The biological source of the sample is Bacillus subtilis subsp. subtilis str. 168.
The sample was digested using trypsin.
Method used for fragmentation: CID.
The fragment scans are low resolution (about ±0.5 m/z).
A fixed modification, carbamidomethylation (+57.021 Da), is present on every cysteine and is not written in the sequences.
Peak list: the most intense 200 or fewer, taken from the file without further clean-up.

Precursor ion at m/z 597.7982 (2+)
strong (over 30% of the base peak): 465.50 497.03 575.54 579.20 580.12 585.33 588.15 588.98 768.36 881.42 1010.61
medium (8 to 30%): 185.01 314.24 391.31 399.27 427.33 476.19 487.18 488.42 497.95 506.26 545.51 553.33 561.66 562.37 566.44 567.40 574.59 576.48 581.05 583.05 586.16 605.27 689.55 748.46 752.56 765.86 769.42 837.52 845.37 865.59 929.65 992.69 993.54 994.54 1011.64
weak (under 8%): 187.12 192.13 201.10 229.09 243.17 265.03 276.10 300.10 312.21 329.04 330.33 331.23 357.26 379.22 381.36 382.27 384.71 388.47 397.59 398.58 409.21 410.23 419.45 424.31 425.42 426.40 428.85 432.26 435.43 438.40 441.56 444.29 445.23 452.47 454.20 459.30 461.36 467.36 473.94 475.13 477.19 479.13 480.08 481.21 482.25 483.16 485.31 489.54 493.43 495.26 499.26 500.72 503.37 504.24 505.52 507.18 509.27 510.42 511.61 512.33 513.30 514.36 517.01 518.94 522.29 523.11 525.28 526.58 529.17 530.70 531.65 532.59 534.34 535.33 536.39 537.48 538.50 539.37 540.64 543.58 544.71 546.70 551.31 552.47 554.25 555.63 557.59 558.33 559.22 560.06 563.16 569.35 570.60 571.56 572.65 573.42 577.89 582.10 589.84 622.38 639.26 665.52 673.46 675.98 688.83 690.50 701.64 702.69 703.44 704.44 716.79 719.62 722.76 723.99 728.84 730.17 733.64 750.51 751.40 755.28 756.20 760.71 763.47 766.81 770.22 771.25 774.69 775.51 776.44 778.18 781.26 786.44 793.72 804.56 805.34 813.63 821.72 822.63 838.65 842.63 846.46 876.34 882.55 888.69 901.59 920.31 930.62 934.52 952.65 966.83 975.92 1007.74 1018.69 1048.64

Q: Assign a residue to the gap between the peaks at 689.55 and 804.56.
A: Observed difference: 115.01. Matching residue: aspartate (D). Residue mass: 115.03.

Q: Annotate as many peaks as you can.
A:
- 391.31: y3
- 506.26: y4
- 605.27: y5
- 768.36: y6
- 881.42: y7
- 1010.61: y8
- 314.24: b3
- 427.33: b4
- 689.55: b6
- 804.56: b7
- 993.54: y8-NH3
- 786.44: b7-H2O
- 399.27: a4
- 562.37: y9(2+) or a5
- 507.18: y4 iso1
- 690.50: b6 iso1
- 769.42: y6 iso1
- 882.55: y7 iso1
- 994.54: y8-NH3 iso1
- 1011.64: y8 iso1

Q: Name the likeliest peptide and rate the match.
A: ALEIYVDDEK
Reliability: 0.99

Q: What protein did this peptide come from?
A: Transition state regulatory protein AbrB (abrB, P08874), residues 35 to 44.

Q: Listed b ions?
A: b3, b4, b6 and b7.

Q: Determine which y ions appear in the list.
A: y3, y4, y5, y6, y7 and y8.

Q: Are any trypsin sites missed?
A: Missed sites: 0.